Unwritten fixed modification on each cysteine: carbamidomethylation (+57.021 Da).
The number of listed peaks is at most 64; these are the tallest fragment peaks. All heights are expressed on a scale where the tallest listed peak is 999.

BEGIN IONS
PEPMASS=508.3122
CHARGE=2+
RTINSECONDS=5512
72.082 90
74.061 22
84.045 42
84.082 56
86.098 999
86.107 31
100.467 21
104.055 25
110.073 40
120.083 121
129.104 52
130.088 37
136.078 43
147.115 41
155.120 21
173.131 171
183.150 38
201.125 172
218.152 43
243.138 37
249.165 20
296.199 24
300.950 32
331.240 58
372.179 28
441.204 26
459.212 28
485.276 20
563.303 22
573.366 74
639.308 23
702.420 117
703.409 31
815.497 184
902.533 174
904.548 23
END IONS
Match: LSLEELLAK, 99%
Error: +13.5 ppm
Intensity explained: 78%
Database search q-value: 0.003
Source protein: Probable ATP-dependent RNA helicase DDX23 (DDX23, Q9BUQ8)
Protein positions: 142-150
Organism: Homo sapiens
Cleavage: one end was not made by the enzyme
Peak identities: E-H2O immonium = 84.045, K-NH3 immonium = 84.082, L/I immonium = 86.098, y1-H2O+ = 129.104, y1-NH3+ = 130.088, y1+ = 147.115, a2+ = 173.131, b2+ = 201.125, y2+ = 218.152, int. LE = 243.138, b3-H2O+ = 296.199, y3+ = 331.240, int. LEE = 372.179, int. SLEE = 459.212, y5+ = 573.366, y6+ = 702.420, y7+ = 815.497, y8+ = 902.533

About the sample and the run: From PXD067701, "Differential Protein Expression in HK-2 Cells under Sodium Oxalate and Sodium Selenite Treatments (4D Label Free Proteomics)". Organism: Homo sapiens. Sample conditions: strain: HK-2; material: cells; treatment: sodium oxalate. Digestion protease: trypsin. For these measurements the instrument was Q Exactive and fragmentation was done by HCD.